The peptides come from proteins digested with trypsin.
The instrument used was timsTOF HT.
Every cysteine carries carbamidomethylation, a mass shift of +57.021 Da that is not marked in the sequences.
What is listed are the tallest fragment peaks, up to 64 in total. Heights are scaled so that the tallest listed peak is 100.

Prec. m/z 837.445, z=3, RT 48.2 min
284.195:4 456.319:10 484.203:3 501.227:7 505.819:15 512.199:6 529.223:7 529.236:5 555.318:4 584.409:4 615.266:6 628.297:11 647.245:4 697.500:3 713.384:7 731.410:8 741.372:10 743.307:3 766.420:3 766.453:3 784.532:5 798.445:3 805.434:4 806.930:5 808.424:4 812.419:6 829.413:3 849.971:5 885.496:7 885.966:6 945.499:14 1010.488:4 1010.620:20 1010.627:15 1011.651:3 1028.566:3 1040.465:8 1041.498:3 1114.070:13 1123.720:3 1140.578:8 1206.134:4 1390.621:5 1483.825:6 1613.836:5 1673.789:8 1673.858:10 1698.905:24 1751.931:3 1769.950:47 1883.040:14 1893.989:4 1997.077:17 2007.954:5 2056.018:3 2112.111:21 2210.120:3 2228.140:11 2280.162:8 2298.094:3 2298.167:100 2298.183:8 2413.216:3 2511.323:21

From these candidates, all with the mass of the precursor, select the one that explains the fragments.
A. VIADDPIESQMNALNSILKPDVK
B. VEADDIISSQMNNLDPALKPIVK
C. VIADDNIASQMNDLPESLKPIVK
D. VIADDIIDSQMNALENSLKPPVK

Option C, VIADDNIASQMNDLPESLKPIVK. In terms of matched b and y ions, the counts are 6 for A, 4 for B, 21 for C and 7 for D.

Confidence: 0.99
Assignments: {"y(21)": 2298.17, "y(16)": 1769.95, "y(15)": 1698.91, "y(19)": 2112.11, "y(18)": 1997.08, "y(9)^2": 505.82, "y(9)": 1010.63, "y(17)": 1883.04, "y(20)^2": 1114.07, "b(6)": 628.30, "b(7)": 741.37, "y(4)": 456.32, "y(21)-18": 2280.16, "y(21)-18^2": 1140.58, "a(7)": 713.38, "y(13)": 1483.83, "b(8)": 812.42, "y(15)^2": 849.97, "y(7)": 784.53, "b(3)": 284.20, "y(22)^2": 1206.13, "b(10)-17": 1010.49, "y(5)": 584.41, "internal PESLK": 555.32, "y(10)": 1123.72, "y(6)": 697.50, "y(16)-18": 1751.93, "y(20)-17": 2210.12}